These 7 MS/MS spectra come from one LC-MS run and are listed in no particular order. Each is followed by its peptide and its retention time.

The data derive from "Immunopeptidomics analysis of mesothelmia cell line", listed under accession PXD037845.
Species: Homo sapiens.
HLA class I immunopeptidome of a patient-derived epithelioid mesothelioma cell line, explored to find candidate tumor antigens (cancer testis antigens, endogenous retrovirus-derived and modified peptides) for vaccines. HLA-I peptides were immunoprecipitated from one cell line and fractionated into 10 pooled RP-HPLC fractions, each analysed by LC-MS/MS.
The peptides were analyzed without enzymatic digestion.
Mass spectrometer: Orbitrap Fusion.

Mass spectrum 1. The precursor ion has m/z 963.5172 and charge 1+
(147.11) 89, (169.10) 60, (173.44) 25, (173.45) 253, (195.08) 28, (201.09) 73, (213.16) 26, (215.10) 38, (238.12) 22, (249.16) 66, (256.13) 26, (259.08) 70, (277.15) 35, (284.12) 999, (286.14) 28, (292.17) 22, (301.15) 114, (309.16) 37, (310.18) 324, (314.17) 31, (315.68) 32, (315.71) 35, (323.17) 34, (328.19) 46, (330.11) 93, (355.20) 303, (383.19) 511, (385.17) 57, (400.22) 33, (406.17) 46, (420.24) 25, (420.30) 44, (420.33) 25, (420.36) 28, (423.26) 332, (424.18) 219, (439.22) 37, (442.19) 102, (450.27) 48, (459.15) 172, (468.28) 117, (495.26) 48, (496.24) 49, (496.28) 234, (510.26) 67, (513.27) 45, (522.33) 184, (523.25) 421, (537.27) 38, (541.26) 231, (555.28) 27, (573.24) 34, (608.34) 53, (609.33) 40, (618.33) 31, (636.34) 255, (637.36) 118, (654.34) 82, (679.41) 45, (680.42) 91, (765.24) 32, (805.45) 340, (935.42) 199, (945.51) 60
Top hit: GTPADVLYK
Certainty: almost certain, 99%
Competing matches: none in contention
Peaks accounted for: {"y1": 147.11, "b3": 256.13, "int PAD": 284.12, "int ADV": 286.14, "y2-H2O": 292.17, "b4-H2O": 309.16, "y2": 310.18, "int DVL": 328.19, "int PADV": 383.19, "int TPAD": 385.17, "y3": 423.26, "b5-H2O": 424.18, "b5": 442.19, "int PADVL": 496.28, "a6": 513.27, "y4": 522.33, "b6-H2O": 523.25, "b6": 541.26, "b7-H2O": 636.34, "y5": 637.36, "b7": 654.34, "y7": 805.45, "precursor-H2O": 945.51}
RT (min): 41.1

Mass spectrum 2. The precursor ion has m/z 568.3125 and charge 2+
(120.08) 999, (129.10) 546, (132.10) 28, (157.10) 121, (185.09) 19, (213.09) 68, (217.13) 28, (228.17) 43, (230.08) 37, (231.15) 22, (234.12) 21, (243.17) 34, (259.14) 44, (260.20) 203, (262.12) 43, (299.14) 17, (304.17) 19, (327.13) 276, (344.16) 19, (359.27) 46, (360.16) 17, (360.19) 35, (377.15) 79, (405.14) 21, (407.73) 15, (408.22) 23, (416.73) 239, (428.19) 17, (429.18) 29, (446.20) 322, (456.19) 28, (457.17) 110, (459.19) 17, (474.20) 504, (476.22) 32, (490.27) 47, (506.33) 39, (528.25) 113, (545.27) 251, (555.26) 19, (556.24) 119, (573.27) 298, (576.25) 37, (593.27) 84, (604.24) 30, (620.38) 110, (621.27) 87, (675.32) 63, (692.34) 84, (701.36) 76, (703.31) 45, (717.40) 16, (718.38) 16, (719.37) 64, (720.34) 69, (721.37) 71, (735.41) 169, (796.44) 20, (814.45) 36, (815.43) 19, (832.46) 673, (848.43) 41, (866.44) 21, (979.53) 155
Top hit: GVFPDNFVKL
Certainty: almost certain, 99%
Competing matches: none in contention
Peaks accounted for: {"imm. F": 120.08, "a2": 129.10, "y1": 132.10, "b2": 157.10, "int PD-CO": 185.09, "int PD": 213.09, "int VK": 228.17, "int DN": 230.08, "int NF-CO": 234.12, "y2-NH3": 243.17, "y2": 260.20, "int NF": 262.12, "b3": 304.17, "int PDN": 327.13, "y3": 359.27, "int FPD": 360.16, "int DNF": 377.15, "y7-H2O²⁺": 407.73, "y7-NH3²⁺": 408.22, "y7²⁺": 416.73, "int FPDN": 474.20, "int DNFV": 476.22, "y8²⁺": 490.27, "y4": 506.33, "int PDNFV": 573.27, "y5": 620.38, "int PDNFVK": 701.36, "y6-H2O": 717.40, "y6-NH3": 718.38, "y6": 735.41, "y7-H2O": 814.45, "y7-NH3": 815.43, "y7": 832.46, "y8": 979.53}
RT (min): 109.3

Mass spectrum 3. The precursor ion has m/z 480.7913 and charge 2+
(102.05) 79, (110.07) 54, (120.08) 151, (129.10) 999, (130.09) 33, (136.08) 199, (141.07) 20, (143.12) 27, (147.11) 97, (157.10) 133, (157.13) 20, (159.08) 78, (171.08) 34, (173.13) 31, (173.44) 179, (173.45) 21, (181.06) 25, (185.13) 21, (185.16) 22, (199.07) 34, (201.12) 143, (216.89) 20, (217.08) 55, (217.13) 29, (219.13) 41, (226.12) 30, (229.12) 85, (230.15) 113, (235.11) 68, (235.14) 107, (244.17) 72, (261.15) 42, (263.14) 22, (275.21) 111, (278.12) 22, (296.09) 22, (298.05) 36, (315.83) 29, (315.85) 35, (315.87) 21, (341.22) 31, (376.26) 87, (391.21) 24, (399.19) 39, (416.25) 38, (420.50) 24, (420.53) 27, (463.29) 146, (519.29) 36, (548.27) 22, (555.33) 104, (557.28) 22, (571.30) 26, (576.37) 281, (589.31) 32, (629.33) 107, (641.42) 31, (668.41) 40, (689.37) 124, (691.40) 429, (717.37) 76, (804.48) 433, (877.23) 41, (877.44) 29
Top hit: GVLDLSTKK
Certainty: almost certain, 99%
Competing matches: none in contention
Peaks accounted for: {"a2": 129.10, "y1-NH3": 130.09, "y1": 147.11, "b2": 157.10, "int LS-CO": 173.13, "int LS": 201.12, "int LD": 229.12, "int TK": 230.15, "y2": 275.21, "y3": 376.26, "y4": 463.29, "y5": 576.37, "y6": 691.40, "y7": 804.48}
RT (min): 43.9

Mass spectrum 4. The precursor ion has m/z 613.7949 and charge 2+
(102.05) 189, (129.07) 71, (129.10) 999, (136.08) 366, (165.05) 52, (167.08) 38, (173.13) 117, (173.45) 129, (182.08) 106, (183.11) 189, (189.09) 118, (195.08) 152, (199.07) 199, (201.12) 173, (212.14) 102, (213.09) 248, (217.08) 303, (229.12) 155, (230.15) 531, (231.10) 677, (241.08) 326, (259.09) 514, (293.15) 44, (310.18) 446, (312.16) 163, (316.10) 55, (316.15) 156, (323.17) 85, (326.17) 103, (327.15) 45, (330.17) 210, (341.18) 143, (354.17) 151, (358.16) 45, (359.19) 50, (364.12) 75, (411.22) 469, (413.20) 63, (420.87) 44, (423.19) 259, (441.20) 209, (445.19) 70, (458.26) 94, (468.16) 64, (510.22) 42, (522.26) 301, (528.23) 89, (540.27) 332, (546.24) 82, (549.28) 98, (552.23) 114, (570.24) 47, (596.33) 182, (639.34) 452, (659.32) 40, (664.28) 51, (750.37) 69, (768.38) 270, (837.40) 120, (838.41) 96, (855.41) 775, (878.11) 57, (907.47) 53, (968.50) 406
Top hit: EELSEVETKY
Certainty: almost certain, 99%
Competing matches: none in contention
Peaks accounted for: {"a1": 102.05, "imm. Y": 136.08, "int LS-CO": 173.13, "y1": 182.08, "int LS-H2O": 183.11, "int SE-CO": 189.09, "int SE-H2O": 199.07, "int LS": 201.12, "int TK-H2O": 212.14, "int SE": 217.08, "int EV": 229.12, "int TK": 230.15, "a2": 231.10, "b2-H2O": 241.08, "b2": 259.09, "y2-NH3": 293.15, "y2": 310.18, "int ELS-H2O": 312.16, "int SEV": 316.15, "int ELS": 330.17, "int ETK-H2O": 341.18, "b3-H2O": 354.17, "int EVE": 358.16, "int ETK": 359.19, "y3": 411.22, "b4-H2O": 441.20, "int SEVE": 445.19, "int VETK": 458.26, "y4-H2O": 522.26, "y4": 540.27, "b5-H2O": 570.24, "y5": 639.34, "y6-H2O": 750.37, "y6": 768.38, "y7-H2O": 837.40, "y7": 855.41, "y8": 968.50}
RT (min): 42.7

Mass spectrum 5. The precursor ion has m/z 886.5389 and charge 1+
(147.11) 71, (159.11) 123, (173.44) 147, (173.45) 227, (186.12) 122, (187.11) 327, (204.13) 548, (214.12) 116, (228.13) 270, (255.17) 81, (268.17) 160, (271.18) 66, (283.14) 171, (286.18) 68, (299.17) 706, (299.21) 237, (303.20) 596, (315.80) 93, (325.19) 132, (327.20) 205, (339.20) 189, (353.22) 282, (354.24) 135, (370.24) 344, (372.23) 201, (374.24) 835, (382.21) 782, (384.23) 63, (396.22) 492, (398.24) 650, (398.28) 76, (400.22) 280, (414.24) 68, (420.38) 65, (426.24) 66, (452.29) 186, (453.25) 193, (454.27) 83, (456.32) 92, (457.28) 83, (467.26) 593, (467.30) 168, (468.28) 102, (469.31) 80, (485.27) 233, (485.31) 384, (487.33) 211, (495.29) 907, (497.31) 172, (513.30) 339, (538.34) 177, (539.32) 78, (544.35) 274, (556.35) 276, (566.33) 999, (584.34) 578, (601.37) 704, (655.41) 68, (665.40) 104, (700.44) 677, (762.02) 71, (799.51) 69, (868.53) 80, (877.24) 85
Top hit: SVVGGLAVGK
Certainty: almost certain, 99%
Competing matches: none in contention
Peaks accounted for: {"y1": 147.11, "a2": 159.11, "y2-H2O": 186.12, "b2": 187.11, "y2": 204.13, "int VGG": 214.12, "int GGL": 228.13, "b3": 286.18, "int GGLA": 299.17, "y3": 303.20, "int VGGL": 327.20, "a5": 372.23, "y4": 374.24, "b5-H2O": 382.21, "b5": 400.22, "a6": 485.31, "y5": 487.33, "b6-H2O": 495.29, "b6": 513.30, "y6": 544.35, "a7": 556.35, "b7-H2O": 566.33, "b7": 584.34, "y7": 601.37, "b8-H2O": 665.40, "y8": 700.44, "y9": 799.51, "precursor-H2O": 868.53}
RT (min): 38.0

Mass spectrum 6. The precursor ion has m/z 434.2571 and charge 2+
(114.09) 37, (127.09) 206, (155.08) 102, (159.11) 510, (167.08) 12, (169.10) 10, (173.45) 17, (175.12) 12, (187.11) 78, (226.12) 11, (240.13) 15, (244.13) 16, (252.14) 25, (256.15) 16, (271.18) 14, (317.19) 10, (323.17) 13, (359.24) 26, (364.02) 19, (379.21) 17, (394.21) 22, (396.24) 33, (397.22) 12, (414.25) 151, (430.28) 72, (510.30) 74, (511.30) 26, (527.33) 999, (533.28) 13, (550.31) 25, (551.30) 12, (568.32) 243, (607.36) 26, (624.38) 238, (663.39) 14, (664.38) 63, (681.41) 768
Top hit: SVGPPAARL
Certainty: almost certain, 99%
Competing matches: none in contention
Peaks accounted for: {"y1-H2O": 114.09, "int GP-CO": 127.09, "int GP": 155.08, "a2": 159.11, "b2-H2O": 169.10, "b2": 187.11, "b3-H2O": 226.12, "int PAA": 240.13, "b3": 244.13, "int GPP": 252.14, "y2-NH3": 271.18, "b4-H2O": 323.17, "y3": 359.24, "int PAAR": 396.24, "y4": 430.28, "y5-NH3": 510.30, "y5": 527.33, "y6-NH3": 607.36, "y6": 624.38, "y7-NH3": 664.38, "y7": 681.41}
RT (min): 35.1

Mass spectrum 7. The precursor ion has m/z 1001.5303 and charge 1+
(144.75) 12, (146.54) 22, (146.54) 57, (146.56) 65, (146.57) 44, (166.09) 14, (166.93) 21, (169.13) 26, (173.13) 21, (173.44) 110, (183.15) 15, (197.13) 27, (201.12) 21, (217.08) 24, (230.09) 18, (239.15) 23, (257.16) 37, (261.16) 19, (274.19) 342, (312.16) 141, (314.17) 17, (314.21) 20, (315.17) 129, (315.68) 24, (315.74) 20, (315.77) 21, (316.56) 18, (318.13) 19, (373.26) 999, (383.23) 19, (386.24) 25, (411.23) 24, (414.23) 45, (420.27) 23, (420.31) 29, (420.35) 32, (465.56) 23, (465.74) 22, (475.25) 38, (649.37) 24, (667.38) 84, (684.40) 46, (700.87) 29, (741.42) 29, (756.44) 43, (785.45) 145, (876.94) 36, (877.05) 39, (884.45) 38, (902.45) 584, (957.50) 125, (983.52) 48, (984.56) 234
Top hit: SETPVDVRV
Certainty: almost certain, 99%
Competing matches: none in contention
Peaks accounted for: {"int PV-CO": 169.13, "int PV": 197.13, "b2": 217.08, "y2": 274.19, "int PVD": 312.16, "int VDV": 314.17, "b3": 318.13, "y3": 373.26, "int PVDV": 411.23, "y6-NH3": 667.38, "y6": 684.40, "y7": 785.45, "b8": 884.45, "precursor-H2O": 983.52}
RT (min): 41.1